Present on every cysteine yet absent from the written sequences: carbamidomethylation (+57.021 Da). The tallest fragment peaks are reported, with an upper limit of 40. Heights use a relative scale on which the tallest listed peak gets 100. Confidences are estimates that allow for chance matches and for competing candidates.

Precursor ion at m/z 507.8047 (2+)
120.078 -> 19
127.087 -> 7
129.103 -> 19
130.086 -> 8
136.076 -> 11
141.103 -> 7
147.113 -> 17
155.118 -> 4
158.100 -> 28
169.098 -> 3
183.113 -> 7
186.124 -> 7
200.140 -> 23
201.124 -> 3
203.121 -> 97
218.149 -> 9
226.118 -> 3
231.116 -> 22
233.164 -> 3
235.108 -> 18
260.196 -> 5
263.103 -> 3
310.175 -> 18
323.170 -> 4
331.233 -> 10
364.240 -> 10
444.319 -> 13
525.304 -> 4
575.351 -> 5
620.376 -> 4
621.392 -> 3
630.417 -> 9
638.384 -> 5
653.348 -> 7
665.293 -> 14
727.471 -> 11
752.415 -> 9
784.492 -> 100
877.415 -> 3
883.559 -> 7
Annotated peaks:
* 147.11 = y(1)
* 260.20 = y(2)
* 331.23 = y(3)
* 444.32 = y(4)
* 630.42 = y(6)
* 727.47 = y(7)
* 364.24 = y(7)++
* 784.49 = y(8)
* 883.56 = y(9)
* 231.12 = b(2)
* 129.10 = y(1)-H2O
* 130.09 = y(1)-NH3
* 203.12 = a(2)
Hits:
1. MVGPSVLALK, probability 0.99
Molecular formula: C46H83N11O12S; Error: +0.5 ppm; Taxon: Plasmodium falciparum

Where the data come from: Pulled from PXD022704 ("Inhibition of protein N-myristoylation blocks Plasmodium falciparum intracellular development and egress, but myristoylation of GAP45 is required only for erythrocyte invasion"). Sample species: Plasmodium falciparum 3D7. Sample conditions: strain: 3D7; material: schizont-stage parasites (saponin-lysed infected erythrocytes); treatment: vehicle (DMSO); time: 11 hours labelling, 34 to 45 hours post-invasion; medium: RPMI 1640 with Albumax II; extract: YnMyr-labelled proteins, neutravidin enriched. Peptides were produced with trypsin as the protease. For these measurements the instrument was Q Exactive.